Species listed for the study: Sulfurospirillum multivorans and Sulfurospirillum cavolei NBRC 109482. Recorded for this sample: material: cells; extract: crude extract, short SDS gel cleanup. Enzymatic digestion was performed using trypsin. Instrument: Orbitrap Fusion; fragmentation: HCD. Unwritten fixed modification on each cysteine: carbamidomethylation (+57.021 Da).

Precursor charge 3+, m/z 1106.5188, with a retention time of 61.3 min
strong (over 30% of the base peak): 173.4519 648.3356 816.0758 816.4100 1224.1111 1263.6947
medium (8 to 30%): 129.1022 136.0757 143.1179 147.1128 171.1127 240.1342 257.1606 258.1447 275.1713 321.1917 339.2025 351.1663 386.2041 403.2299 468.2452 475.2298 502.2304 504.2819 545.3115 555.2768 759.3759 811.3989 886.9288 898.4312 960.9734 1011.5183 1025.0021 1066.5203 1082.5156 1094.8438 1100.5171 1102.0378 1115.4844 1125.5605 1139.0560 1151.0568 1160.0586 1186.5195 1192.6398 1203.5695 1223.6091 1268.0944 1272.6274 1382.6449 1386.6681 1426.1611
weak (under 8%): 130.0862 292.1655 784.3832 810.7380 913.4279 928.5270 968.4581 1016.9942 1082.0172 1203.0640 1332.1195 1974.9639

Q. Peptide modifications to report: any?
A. Yes, the peptide bears cyclisation to pyroglutamate on the N-terminus.

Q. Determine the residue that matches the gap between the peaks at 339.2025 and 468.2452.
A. A difference of 129.0427 is observed; it matches glutamate (E), residue mass 129.0426.

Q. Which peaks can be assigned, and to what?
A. [(147.1128, "y1"), (275.1713, "y2"), (648.3356, "y5"), (811.3989, "y6"), (898.4312, "y7"), (1011.5183, "y8"), (1125.5605, "y9"), (1272.6274, "y10"), (1386.6681, "y11"), (886.9288, "y14^2+"), (968.4581, "y15^2+"), (1066.5203, "y17^2+"), (1102.0378, "y18^2+"), (1203.0640, "y20^2+"), (240.1342, "b2"), (339.2025, "b3"), (468.2452, "b4"), (555.2768, "b5"), (784.3832, "b7"), (913.4279, "b8"), (1115.4844, "b10"), (1186.5195, "b11"), (1382.6449, "b13"), (129.1022, "y1-H2O"), (130.0862, "y1-NH3"), (257.1606, "y2-H2O"), (258.1447, "y2-NH3"), (386.2041, "y3-H2O"), (321.1917, "b3-H2O"), (1100.5171, "precursor-H2O^3+"), (292.1655, "YK internal"), (502.2304, "PFEQ internal"), (136.0757, "Y immonium"), (1203.5695, "y20^2+ 13C")]

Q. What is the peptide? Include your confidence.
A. [-17.0265]-QKVESTQESDAPVYKEENFNLSYPFEQK (confidence 0.99)

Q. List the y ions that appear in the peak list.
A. y1, y2, y5, y6, y7, y8, y9, y10, y11, y14, y15, y17, y18 and y20.

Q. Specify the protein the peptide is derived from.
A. Metalloprotease (SMUL_2227, A0AA86E027, Sulfurospirillum multivorans), residues 361 to 388.

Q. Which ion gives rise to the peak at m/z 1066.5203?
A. m/z 1066.5203: y17^2+, the last 17 residues (PVYKEENFNLSYPFEQK), charge 2+.

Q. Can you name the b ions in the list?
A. b2, b3, b4, b5, b7, b8, b10, b11 and b13.